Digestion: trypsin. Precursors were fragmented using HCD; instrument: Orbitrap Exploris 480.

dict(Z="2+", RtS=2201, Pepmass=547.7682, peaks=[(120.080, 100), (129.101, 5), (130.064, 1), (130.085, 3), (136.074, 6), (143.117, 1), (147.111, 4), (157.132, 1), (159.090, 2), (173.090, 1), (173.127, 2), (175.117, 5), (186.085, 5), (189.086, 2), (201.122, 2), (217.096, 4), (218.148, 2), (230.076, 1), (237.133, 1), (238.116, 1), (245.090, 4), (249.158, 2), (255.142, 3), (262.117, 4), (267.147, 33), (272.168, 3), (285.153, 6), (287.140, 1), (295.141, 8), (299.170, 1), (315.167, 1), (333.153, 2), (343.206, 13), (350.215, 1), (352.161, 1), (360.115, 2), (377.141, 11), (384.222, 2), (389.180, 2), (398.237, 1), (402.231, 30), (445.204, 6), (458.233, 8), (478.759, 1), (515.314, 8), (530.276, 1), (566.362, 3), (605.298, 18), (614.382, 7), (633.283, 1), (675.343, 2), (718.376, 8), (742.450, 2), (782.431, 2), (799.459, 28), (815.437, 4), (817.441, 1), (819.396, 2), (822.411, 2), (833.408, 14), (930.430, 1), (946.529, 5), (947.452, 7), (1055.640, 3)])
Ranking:
#1 FNDLFDAPR (confident, 99%)
Monoisotopic mass: 1093.5193 Da; Precursor mass error: +2.4 ppm; Share of listed intensity explained: 48%; Bonds covered: 8 of 8
Assignments:
120.08: immonium F
605.30: y5
833.41: y7
343.21: y3
377.14: b3
458.23: y4
718.38: y6
947.45: y8
175.12: y1
262.12: b2
245.09: b2-NH3
255.14: y2-NH3
272.17: y2
360.12: b3-NH3
230.08: internal-ND
930.43: y8-NH3